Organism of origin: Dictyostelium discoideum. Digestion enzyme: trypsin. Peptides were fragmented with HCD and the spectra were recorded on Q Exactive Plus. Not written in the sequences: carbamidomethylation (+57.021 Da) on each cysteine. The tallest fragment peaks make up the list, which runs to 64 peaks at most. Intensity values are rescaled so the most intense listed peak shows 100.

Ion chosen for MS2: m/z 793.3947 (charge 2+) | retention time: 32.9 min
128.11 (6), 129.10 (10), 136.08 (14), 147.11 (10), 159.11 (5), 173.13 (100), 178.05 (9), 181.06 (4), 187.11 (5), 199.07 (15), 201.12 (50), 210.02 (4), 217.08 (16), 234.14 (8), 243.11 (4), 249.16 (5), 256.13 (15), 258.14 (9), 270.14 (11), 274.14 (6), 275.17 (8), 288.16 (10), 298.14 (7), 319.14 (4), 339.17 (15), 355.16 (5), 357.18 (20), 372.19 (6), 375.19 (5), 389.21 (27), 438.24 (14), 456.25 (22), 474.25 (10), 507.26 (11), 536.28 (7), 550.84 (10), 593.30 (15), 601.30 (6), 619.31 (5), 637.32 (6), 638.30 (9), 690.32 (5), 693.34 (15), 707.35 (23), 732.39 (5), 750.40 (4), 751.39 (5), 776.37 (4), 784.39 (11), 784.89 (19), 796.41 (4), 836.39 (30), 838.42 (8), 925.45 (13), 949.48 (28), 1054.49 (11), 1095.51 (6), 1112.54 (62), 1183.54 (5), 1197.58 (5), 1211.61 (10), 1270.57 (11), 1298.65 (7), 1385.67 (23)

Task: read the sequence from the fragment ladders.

In neutral form, the 2+ precursor at m/z 793.3947 has a mass of 1584.775 Da.

y ladder, starting at 19.018 for water plus a proton, read from the C-terminus:
y1 147.11: +128.09 = K
y2 275.17: +128.06 = Q
y3 389.21: +114.04 = N
y4 536.28: +147.07 = F
y5 593.30: +57.02 = G
y6 707.35: +114.05 = N
y7 836.39: +129.04 = E
y8 949.48: +113.09 = L/I
y9 1112.54: +163.06 = Y
y10 1211.61: +99.07 = V
y11 1298.65: +87.04 = S
y12 1385.67: +87.02 = S
From the final y ion to the full peptide (MH+): 200.11 = a gap that fits L/I + S, or T + V (order open)

Series: b; read from: N-terminus; start: a proton (1.007):
b2 201.12: +200.11 = a gap that fits L/I + S, or T + V (order open)
b3 288.16: +87.04 = S
b4 375.19: +87.03 = S
b5 474.25: +99.06 = V
b6 637.32: +163.07 = Y
b7 750.40: +113.08 = L/I
b 1197.58: +447.18 = a gap (residues unknown)
Remainder from the last b ion to MH+ minus water: 370.19 = a gap (residues unknown)

So far the sequence reads <200.11>SSVYLENGFNQK, with masses in place of the unread parts. I and L are not distinguished.

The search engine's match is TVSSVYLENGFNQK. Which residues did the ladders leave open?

TV weighs 200.116, for the gap of 200.11.
Its calculated mass is 1584.778 Da, and the precursor gives 1584.775.

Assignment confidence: firm, 99%
Fragment assignments:
y(1)-H2O 129.10
imm(Y) 136.08
y(1) 147.11
int(VS-CO) 159.11
a(2) 173.13
int(VS) 187.11
b(2) 201.12
int(NQ) 243.11
int(VSS-H2O) 256.13
y(2)-NH3 258.14
b(3)-H2O 270.14
int(VSS) 274.14
y(2) 275.17
b(3) 288.16
int(NGF) 319.14
b(4)-H2O 357.18
y(3)-NH3 372.19
b(4) 375.19
y(3) 389.21
b(5)-H2O 456.25
b(5) 474.25
y(4) 536.28
y(5) 593.30
b(6)-H2O 619.31
b(6) 637.32
y(6)-NH3 690.32
y(12)²⁺ 693.34
y(6) 707.35
b(7)-H2O 732.39
b(7) 750.40
parent-H2O²⁺ 784.39
parent-NH3²⁺ 784.89
y(7) 836.39
y(8) 949.48
y(9)-NH3 1095.51
y(9) 1112.54
b(11) 1197.58
y(10) 1211.61
y(11) 1298.65
y(12) 1385.67